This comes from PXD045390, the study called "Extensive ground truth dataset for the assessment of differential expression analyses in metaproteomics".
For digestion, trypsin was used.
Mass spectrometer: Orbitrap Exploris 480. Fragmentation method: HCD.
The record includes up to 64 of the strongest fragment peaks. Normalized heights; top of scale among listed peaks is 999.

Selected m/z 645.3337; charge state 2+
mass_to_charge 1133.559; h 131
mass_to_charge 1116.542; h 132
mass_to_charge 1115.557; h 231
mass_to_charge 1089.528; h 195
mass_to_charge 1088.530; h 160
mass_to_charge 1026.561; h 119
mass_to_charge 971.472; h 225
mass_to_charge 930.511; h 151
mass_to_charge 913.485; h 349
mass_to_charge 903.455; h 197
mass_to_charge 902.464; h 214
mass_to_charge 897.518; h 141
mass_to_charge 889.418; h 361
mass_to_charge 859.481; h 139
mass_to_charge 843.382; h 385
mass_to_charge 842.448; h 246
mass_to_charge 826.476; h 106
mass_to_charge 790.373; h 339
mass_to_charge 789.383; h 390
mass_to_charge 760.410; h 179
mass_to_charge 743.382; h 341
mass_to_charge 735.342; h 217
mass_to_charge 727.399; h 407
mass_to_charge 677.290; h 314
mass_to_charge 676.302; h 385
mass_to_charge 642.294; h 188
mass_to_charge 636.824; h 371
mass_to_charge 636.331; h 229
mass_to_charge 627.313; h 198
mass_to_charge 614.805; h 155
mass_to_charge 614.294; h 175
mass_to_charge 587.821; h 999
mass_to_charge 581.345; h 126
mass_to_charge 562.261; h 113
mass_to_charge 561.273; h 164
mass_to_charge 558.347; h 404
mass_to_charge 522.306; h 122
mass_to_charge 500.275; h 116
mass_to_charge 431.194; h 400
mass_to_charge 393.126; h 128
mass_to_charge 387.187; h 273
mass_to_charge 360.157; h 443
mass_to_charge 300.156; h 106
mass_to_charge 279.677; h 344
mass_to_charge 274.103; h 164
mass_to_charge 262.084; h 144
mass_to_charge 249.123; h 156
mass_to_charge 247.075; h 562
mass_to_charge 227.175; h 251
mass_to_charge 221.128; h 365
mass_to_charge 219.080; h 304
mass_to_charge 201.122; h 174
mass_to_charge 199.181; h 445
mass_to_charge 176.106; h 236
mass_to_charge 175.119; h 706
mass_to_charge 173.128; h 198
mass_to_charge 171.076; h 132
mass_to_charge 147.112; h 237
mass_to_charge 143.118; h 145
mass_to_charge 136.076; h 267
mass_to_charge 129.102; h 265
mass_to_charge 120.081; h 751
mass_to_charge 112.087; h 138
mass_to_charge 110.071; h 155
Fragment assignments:
mz,ion
175.119,y1 +R
558.347,y4 +NLR
760.410,y6 +SD
859.481,y7 +V
930.511,y8 +A
522.306,y9++ +L
587.821,y10++ +M
247.075,b2 +DM
360.157,b3 +L
431.194,b4 +A
1115.557,b10
743.382,y6-NH3
842.448,y7-NH3
913.485,y8-NH3
1026.561,y9-NH3
219.080,a2
636.331,parent-H2O++
636.824,parent-NH3++
112.087,imm. R-NH3
Peptide call: DMLAVSDNLRR
ID confidence: 99%
PTMs: none; Chemical formula: C52H92N18O18S; Share of listed intensity explained: 38%; Bond coverage: 7 of 10; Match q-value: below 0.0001